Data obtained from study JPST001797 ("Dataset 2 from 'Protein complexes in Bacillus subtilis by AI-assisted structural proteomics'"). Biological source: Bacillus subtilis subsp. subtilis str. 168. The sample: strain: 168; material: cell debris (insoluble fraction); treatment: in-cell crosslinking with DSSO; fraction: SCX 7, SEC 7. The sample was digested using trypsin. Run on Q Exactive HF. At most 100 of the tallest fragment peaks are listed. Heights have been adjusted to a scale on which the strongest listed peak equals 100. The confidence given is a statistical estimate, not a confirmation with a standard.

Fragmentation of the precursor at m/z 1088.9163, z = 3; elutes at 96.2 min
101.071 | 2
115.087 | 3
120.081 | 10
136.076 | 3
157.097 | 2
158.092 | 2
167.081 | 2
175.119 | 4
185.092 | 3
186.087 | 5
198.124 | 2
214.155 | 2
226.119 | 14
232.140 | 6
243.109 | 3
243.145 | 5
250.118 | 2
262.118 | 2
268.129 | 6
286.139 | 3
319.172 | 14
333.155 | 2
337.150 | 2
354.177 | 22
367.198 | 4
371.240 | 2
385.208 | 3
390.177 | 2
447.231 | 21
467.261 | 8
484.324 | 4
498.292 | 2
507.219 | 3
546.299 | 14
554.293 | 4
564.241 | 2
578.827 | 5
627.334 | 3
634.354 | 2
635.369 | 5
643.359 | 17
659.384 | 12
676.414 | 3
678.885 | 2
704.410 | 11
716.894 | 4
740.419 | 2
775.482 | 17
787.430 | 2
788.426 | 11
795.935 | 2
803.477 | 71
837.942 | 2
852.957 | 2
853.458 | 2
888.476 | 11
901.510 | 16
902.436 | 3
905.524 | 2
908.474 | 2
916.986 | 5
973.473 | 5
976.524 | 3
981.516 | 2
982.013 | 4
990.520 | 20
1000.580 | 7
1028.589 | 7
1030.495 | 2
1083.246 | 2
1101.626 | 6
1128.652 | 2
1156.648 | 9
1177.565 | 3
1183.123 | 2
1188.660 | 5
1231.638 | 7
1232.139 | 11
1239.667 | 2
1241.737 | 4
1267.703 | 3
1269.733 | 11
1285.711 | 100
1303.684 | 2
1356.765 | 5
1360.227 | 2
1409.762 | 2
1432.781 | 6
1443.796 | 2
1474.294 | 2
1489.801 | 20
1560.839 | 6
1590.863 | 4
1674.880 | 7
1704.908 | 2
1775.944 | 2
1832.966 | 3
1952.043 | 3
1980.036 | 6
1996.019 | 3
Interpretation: RLTIGYVPQQISSFNAGFPSTVLELVQSGR
Confidence: firm
Modifications: none
Chemical formula: C147H234N40O44
Theoretical neutral mass: 3263.7303 Da
Mass error: -1.0 ppm
Matched intensity: 93%
Residues the ladder does not order: R1-T3, G5-Y6, P8-Q9
Identified fragments:
immonium Q	101.071
immonium F	120.081
immonium Y	136.076
PS-CO internal	157.097
y1-NH3	158.092
PS-H2O internal	167.081
y1	175.119
PS internal	185.092
NA internal	186.087
PQ-CO internal	198.124
PQ internal	226.119
y2	232.140
NAG internal	243.109
FN internal	262.118
PST-H2O internal	268.129
PST internal	286.139
y3	319.172
FNA internal	333.155
PQQ internal	354.177
b3	371.240
PSTV internal	385.208
FNAG internal	390.177
y4	447.231
PQQI internal	467.261
b4	484.324
PSTVL internal	498.292
y5	546.299
PQQIS internal	554.293
b10^2	578.827
PSTVLE internal	627.334
y12-H2O^2	634.354
b11^2	635.369
y12^2	643.359
y6	659.384
a6	676.414
b12^2	678.885
b6	704.410
y13^2	716.894
a7	775.482
b14-NH3^2	787.430
y7	788.426
b14^2	795.935
b7	803.477
y16^2	837.942
b15^2	852.957
b15^2 isotope	853.458
b16^2	888.476
y8	901.510
b17-NH3^2	908.474
b17^2	916.986
b18-H2O^2	981.516
b18-NH3^2	982.013
b18^2	990.520
y9	1000.580
b9	1028.589
prec-NH3^3	1083.246
y10	1101.626
a10	1128.652
b10	1156.648
y11	1188.660
y23^2	1231.638
y23^2 isotope	1232.139
a11	1241.737
y12-H2O	1267.703
b11	1269.733
y12	1285.711
b24^2	1303.684
b12	1356.765
b25^2	1360.227
b26^2	1409.762
y13	1432.781
b13	1443.796
y14	1489.801
y15	1560.839
b14	1590.863
y16	1674.880
b15	1704.908
b16	1775.944
b17	1832.966
a18	1952.043
b18	1980.036
y19	1996.019